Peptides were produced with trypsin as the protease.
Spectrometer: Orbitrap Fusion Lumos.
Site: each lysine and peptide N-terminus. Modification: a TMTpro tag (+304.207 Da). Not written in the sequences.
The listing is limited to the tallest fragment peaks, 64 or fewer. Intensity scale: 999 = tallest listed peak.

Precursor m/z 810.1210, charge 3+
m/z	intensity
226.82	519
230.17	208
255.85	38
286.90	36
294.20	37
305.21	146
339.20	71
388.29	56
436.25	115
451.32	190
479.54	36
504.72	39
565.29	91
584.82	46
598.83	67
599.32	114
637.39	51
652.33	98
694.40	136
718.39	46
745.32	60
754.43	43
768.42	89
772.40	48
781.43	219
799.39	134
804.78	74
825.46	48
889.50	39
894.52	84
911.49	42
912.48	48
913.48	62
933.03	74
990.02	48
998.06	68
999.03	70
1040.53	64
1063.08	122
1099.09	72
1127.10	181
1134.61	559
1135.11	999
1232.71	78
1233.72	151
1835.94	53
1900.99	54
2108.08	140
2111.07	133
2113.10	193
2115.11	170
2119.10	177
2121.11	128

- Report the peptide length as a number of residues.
  It contains 17 residues.

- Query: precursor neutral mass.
  Applying (m/z − 1.00728) × 3 yields 2427.341 Da.

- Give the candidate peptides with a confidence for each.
  MESFLQRPAAVLSGGEK
Confidence: 99%

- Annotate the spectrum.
  451.32: y1; 637.39: y3; 694.40: y4; 781.43: y5; 894.52: y6; 1232.71: y10; 436.25: b1; 565.29: b2; 652.33: b3; 799.39: b4; 912.48: b5; 1040.53: b6; 598.83: b7++; 718.39: b10++; 339.20: PAAV internal; 305.21: cleaved tag